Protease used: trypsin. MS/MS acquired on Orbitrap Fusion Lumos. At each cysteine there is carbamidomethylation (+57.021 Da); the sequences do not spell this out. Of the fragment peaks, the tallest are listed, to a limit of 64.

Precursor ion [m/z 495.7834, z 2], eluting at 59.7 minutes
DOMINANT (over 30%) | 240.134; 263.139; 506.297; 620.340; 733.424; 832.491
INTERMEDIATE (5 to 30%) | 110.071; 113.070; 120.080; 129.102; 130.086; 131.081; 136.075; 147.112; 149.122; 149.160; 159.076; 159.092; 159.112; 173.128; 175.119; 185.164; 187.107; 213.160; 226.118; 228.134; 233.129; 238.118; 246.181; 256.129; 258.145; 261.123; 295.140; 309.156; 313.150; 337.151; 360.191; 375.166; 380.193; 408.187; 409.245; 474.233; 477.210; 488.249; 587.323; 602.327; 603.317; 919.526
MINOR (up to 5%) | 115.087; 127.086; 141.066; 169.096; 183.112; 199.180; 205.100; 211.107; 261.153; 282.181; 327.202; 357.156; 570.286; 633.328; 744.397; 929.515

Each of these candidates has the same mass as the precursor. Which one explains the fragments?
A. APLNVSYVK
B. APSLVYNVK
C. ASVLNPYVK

C, sequence ASVLNPYVK. Compare the matched b and y ions: 6 for A, 5 for B and 10 for C.

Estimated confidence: 0.99
Peak annotations: y1-18 = 129.102 | y1-17 = 130.086 | a2 = 131.081 | imm Y = 136.075 | b2-18 = 141.066 | y1 = 147.112 | b2 = 159.076 | int(SV-28) = 159.112 | int(SV-18) = 169.096 | int(VL-28) = 185.164 | int(SV) = 187.107 | int(VL) = 213.160 | int(LN) = 228.134 | int(PY-28) = 233.129 | b3-18 = 240.134 | y2 = 246.181 | b3 = 258.145 | int(PY) = 261.123 | int(YV) = 263.139 | int(VLN) = 327.202 | int(PYV) = 360.191 | int(NPY) = 375.166 | y3 = 409.245 | int(NPYV) = 474.233 | int(LNPY) = 488.249 | y4 = 506.297 | y5-17 = 603.317 | y5 = 620.340 | y6 = 733.424 | y7 = 832.491 | y8 = 919.526